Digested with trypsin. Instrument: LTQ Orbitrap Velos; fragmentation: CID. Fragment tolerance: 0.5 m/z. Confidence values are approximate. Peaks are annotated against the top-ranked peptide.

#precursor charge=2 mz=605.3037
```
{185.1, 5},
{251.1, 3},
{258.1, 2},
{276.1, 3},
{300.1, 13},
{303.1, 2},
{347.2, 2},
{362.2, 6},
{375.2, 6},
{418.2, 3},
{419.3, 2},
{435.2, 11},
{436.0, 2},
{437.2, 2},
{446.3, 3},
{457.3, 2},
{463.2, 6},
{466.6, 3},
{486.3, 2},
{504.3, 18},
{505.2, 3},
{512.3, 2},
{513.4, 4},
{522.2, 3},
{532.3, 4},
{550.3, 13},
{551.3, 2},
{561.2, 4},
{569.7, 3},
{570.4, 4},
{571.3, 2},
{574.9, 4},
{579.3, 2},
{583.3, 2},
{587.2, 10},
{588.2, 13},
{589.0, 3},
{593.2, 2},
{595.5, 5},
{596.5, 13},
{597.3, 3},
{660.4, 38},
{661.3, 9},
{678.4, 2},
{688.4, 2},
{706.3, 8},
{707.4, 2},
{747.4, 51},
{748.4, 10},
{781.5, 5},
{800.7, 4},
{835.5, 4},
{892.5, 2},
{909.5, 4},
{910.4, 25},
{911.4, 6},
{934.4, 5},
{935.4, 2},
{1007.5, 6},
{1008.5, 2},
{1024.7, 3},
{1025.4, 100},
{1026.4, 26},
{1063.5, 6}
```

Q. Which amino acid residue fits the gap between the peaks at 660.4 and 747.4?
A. A gap of 87.0 fits serine (S), residue mass 87.0.

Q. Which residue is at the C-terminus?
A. That is lysine (K).

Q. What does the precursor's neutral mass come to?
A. 1208.593 Da, from (m/z − 1.00728) × 2.

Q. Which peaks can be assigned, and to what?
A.
| m/z | ion |
|---|---|
| 185.1 | b2 |
| 276.1 | y2 |
| 300.1 | b3 |
| 375.2 | y3 |
| 435.2 | a4 |
| 463.2 | b4 |
| 486.3 | y4-H2O |
| 504.3 | y4 |
| 505.2 | y4 isotope |
| 513.4 | y9^2 |
| 532.3 | b5-H2O |
| 550.3 | b5 |
| 551.3 | b5 isotope |
| 569.7 | y10^2 |
| 596.5 | precursor-H2O^2 |
| 660.4 | y6 |
| 661.3 | y6 isotope |
| 688.4 | b7-H2O |
| 706.3 | b7 |
| 707.4 | b7 isotope |
| 747.4 | y7 |
| 748.4 | y7 isotope |
| 835.5 | b8 |
| 892.5 | y8-H2O |
| 910.4 | y8 |
| 911.4 | y8 isotope |
| 934.4 | b9 |
| 935.4 | b9 isotope |
| 1007.5 | y9-H2O |
| 1025.4 | y9 |
| 1026.4 | y9 isotope |
| 1063.5 | b10 |

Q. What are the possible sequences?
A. AIDYSGVEVEK
ID confidence: near certain, 99%

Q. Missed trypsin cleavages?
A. Missed sites: 0.